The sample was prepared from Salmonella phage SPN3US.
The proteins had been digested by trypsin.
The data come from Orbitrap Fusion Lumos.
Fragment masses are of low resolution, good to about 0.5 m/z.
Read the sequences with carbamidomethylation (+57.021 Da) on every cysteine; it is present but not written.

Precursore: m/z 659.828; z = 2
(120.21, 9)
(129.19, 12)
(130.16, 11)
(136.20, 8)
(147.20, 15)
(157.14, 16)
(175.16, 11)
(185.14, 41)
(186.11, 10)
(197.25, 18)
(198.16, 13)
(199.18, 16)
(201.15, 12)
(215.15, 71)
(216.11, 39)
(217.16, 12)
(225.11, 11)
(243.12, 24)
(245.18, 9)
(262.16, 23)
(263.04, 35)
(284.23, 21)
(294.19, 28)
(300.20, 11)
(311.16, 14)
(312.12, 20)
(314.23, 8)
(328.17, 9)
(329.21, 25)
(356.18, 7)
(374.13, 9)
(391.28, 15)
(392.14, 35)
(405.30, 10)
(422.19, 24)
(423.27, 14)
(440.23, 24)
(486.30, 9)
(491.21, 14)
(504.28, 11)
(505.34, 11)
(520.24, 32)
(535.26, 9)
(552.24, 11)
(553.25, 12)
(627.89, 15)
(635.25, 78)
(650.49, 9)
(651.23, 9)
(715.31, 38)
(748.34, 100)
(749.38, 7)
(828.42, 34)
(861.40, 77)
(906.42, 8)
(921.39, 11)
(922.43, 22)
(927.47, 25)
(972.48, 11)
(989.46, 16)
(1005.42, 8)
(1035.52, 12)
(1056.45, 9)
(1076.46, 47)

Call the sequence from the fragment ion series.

A neutral mass of 1317.641 Da follows from the precursor at m/z 659.828 with charge 2+.

y ladder from the C-terminus, baseline water + proton = 19.018:
y1 175.16: +156.14 = R
y2 262.16: +87.00 = S
y3 391.28: +129.12 = E
y4 520.24: +128.96 = E
y5 635.25: +115.01 = D
y6 748.34: +113.09 = L/I
y7 861.40: +113.06 = L/I
y8 989.46: +128.06 = K/Q
y9 1076.46: +87.00 = S
Between the last y ion and the whole peptide (MH+): 242.19 = a gap that could be E + L/I, or K/Q + N

Putting the steps together: {242.19}S(K/Q)LLDEESR. This is not a full sequence. I and L are not distinguished.

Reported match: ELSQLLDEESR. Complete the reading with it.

Gap 242.19 -> EL (242.127)
Calculated mass 1317.641 Da; observed 1317.641 Da.

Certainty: very high, 99%
Fragment matches:
  175.16 y1
  262.16 y2
  391.28 y3
  520.24 y4
  635.25 y5
  748.34 y6
  861.40 y7
  989.46 y8
  1076.46 y9
  243.12 b2
  157.14 y1-18
  374.13 y3-17
  972.48 y8-17
  225.11 b2-18
  312.12 b3-18
  440.23 b4-18
  553.25 b5-18
  215.15 a2
  749.38 y6 iso1